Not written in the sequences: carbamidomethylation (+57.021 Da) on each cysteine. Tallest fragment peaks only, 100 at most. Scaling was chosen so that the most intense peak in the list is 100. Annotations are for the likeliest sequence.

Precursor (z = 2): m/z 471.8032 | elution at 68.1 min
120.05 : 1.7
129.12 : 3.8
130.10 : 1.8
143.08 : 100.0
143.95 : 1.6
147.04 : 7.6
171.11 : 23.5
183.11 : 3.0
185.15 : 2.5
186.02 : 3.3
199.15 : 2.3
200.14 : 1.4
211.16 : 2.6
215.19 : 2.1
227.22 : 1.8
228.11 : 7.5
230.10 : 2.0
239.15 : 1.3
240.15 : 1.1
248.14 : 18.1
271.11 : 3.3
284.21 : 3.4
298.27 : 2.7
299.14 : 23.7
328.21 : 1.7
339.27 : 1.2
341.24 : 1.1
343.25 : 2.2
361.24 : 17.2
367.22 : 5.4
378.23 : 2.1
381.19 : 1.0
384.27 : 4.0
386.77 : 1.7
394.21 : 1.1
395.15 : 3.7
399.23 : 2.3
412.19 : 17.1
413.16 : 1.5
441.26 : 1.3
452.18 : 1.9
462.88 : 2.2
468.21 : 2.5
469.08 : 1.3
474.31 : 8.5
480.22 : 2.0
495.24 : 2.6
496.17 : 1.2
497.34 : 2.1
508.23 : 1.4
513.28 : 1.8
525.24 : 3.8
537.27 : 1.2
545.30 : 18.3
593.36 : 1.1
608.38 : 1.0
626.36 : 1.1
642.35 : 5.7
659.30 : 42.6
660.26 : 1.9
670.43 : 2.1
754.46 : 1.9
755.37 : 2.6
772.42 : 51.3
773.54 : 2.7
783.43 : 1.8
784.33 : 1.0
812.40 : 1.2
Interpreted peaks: y1 +K 147.04, y2 +T 248.14, y3 +L 361.24, y4 +L 474.31, y5 +A 545.30, y6 +N 659.30, y7 +L 772.42, b2 +GI 171.11, b3 +L 284.21, y1-H2O 129.12, y3-H2O 343.25, y6-NH3 642.35, y7-NH3 755.37, a2 143.08, parent-H2O++ 462.88, y6 isotope 660.26, y7 isotope 773.54
Peptide call: GILNALLTK
Reliability: high
Alternative assignments: none
Modified residues: none
Calculated mass: 941.5910 Da
Share of listed intensity explained: 68%
Cleavages seen: 7 of 8
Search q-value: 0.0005
Protein: Putative major capsid protein (SPN3US_0075, G5DEG8)
Residues: 187-195
Taxon: Salmonella phage
Residues the ladder does not order: G1-I2

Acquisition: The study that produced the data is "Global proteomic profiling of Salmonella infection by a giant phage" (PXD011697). The origin of the sample is Salmonella phage SPN3US. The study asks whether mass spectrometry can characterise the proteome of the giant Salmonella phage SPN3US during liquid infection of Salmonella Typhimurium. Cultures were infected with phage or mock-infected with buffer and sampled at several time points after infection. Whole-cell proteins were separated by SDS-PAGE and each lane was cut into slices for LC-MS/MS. The sample: material: cells; medium: M9CA medium with glucose. Digestion: trypsin. Tandem mass spectra were obtained on Orbitrap Fusion Lumos. Expect fragment mass errors of up to 0.5 m/z.